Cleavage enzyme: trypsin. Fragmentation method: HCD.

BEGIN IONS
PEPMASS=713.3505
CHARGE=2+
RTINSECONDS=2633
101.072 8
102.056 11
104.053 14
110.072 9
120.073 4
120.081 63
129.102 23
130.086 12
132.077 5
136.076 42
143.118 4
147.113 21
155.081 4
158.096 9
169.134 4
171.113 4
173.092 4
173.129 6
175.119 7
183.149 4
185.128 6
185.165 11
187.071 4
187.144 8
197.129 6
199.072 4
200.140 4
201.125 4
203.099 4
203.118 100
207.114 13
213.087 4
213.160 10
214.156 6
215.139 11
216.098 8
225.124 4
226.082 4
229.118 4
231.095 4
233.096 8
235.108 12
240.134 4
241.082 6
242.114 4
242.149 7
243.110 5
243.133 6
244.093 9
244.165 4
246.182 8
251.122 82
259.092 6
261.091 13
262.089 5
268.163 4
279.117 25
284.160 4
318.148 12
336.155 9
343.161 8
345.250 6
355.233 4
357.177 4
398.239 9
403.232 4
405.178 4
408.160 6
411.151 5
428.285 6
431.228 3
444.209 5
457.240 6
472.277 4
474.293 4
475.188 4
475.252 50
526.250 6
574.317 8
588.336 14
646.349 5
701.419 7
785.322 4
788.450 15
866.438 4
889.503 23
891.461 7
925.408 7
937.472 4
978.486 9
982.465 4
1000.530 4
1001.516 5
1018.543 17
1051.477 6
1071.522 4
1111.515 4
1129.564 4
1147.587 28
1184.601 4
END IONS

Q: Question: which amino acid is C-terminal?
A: K = lysine.

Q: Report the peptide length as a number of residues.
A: Peptide length = 12 residues.

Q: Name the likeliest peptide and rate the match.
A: FMEETSLNEVVK (prob. 99%)

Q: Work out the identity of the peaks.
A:
- 102.056: imm E
- 104.053: imm M
- 120.081: imm F
- 129.102: y1-H2O
- 130.086: y1-NH3
- 147.113: y1
- 246.182: y2
- 251.122: a2
- 279.117: b2
- 343.161: int(NEV)
- 345.250: y3
- 357.177: int(LNE)
- 408.160: b3
- 444.209: int(SLNE)
- 474.293: y4
- 588.336: y5
- 701.419: y6
- 788.450: y7
- 889.503: y8
- 1000.530: y9-H2O
- 1001.516: y9-NH3
- 1018.543: y9
- 1147.587: y10
Likely interfering peptide: YATLSSMVVPGSSK (2+), giving b2 235.108, b3 336.155, y5 475.252, y6 574.317, y9 891.461